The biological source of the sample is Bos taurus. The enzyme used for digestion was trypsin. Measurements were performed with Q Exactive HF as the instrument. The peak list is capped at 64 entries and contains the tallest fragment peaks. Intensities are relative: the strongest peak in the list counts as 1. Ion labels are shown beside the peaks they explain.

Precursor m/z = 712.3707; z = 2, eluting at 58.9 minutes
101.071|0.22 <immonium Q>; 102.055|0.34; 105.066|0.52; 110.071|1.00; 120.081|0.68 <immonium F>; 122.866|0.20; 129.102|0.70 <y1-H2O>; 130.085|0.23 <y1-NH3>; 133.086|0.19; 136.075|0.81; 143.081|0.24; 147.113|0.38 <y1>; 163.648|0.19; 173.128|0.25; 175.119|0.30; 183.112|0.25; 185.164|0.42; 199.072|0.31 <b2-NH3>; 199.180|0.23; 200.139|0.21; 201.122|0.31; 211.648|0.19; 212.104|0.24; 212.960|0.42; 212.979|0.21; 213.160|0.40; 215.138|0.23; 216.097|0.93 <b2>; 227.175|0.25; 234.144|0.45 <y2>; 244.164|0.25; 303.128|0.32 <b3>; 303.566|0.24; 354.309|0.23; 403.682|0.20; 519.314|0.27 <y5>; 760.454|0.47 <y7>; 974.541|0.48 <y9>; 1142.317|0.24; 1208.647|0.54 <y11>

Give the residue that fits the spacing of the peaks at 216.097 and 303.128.
Difference 87.031, in line with serine (S) (residue mass 87.032).

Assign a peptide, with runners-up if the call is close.
1) SQSFDVLQTAISK - 90%